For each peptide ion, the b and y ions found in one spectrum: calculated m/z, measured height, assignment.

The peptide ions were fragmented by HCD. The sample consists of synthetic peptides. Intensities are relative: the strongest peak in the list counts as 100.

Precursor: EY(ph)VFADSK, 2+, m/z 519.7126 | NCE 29
(147.113 17%) = y1;(234.145 100%) = y2;(349.172 44%) = y3
(373.080 18%) = b2;(420.209 76%) = y4;(472.148 10%) = b3
(567.277 93%) = y5;(619.216 2%) = b4;(666.346 38%) = y6
(909.375 7%) = y7

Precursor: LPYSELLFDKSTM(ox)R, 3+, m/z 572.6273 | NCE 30
(175.119 8%) = y1;(211.144 19%) = b2;(319.668 8%) = y5^2+
(377.182 5%) = y6^2+;(423.202 2%) = y3;(450.716 8%) = y7^2+
(507.258 6%) = y8^2+;(510.234 17%) = y4;(563.800 23%) = y9^2+
(590.282 11%) = b5;(628.321 14%) = y10^2+;(638.329 8%) = y5
(671.837 80%) = y11^2+;(697.864 2%) = b12^2+;(703.366 12%) = b6
(753.356 100%) = y6;(801.895 62%) = y13^2+;(900.424 19%) = y7
(1013.508 9%) = y8;(1126.593 2%) = y9

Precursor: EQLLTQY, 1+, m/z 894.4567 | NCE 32
(182.081 3%) = y1;(258.108 100%) = b2;(310.140 14%) = y2
(371.193 83%) = b3;(411.187 15%) = y3;(484.277 10%) = b4
(585.324 5%) = b5;(713.383 2%) = b6

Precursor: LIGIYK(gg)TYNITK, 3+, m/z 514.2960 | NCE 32
(147.113 26%) = y1;(227.175 34%) = b2;(248.160 35%) = y2
(284.197 20%) = b3;(361.245 11%) = y3;(475.287 20%) = y4
(491.272 17%) = y7^2+;(572.803 79%) = y8^2+;(629.346 10%) = y9^2+
(638.351 41%) = y5;(657.856 16%) = y10^2+;(714.398 8%) = y11^2+
(739.398 100%) = y6;(981.536 48%) = y7;(1144.600 37%) = y8

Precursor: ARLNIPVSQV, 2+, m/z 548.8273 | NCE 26
(118.086 4%) = y1;(246.145 11%) = y2;(284.682 1%) = b5^2+
(333.177 15%) = y3;(333.208 35%) = b6^2+;(382.742 14%) = b7^2+
(426.259 10%) = b8^2+;(432.245 2%) = y4;(455.272 6%) = b4
(490.288 5%) = b9^2+;(529.298 44%) = y5;(568.357 100%) = b5
(642.382 1%) = y6;(665.409 2%) = b6;(764.478 84%) = b7
(851.510 28%) = b8;(979.568 12%) = b9

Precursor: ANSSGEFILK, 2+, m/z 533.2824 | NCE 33
(147.113 53%) = y1;(186.087 85%) = b2;(260.197 70%) = y2
(273.119 12%) = b3;(373.281 26%) = y3;(520.349 37%) = y4
(649.392 14%) = y5;(706.413 99%) = y6;(793.445 62%) = y7
(880.477 100%) = y8;(994.520 5%) = y9

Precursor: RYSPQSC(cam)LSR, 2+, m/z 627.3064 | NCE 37
(175.119 100%) = y1;(262.151 17%) = y2;(316.661 26%) = b5^2+
(407.204 24%) = b3;(424.208 22%) = y7^2+;(632.315 32%) = b5
(719.347 24%) = b6;(847.409 61%) = y7;(879.378 41%) = b7
(934.441 45%) = y8;(1097.504 81%) = y9

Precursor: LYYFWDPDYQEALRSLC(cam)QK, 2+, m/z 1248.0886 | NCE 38
(147.113 1%) = y1;(275.171 3%) = y2;(277.155 100%) = b2
(435.202 9%) = y3;(440.218 35%) = b3;(548.286 2%) = y4
(587.286 4%) = b4;(635.318 8%) = y5;(698.356 7%) = y11^2+
(773.366 3%) = b5;(791.419 9%) = y6;(804.396 21%) = y13^2+
(861.909 1%) = y14^2+;(888.393 3%) = b6;(904.503 7%) = y7
(975.540 17%) = y8;(1104.583 15%) = y9;(1232.642 9%) = y10
(1395.705 24%) = y11;(1510.732 4%) = y12;(1607.785 42%) = y13
(1722.812 5%) = y14

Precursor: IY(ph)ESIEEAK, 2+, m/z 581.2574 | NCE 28
(147.113 26%) = y1;(218.150 23%) = y2;(347.193 6%) = y3
(357.121 65%) = b2;(476.235 9%) = y4;(486.164 21%) = b3
(573.196 21%) = b4;(589.319 7%) = y5;(676.351 27%) = y6
(805.394 79%) = y7;(1048.423 100%) = y8

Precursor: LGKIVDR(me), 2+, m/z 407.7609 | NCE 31
(171.113 4%) = b2;(189.135 24%) = y1;(299.208 10%) = b3
(304.162 8%) = y2;(322.708 21%) = y5^2+;(351.219 32%) = y6^2+
(403.230 60%) = y3;(412.292 11%) = b4;(516.314 100%) = y4
(644.409 10%) = y5;(701.430 36%) = y6

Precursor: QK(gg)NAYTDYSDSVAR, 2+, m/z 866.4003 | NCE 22
(175.119 7%) = y1;(371.204 27%) = b2;(432.257 29%) = y4
(468.215 8%) = b7^2+;(485.247 12%) = b3;(547.283 8%) = y5
(556.284 14%) = b4;(634.315 27%) = y6;(719.347 18%) = b5
(797.379 39%) = y7;(802.371 16%) = y13^2+;(912.406 39%) = y8
(1013.453 100%) = y9;(1176.517 73%) = y10;(1247.554 30%) = y11
(1361.597 87%) = y12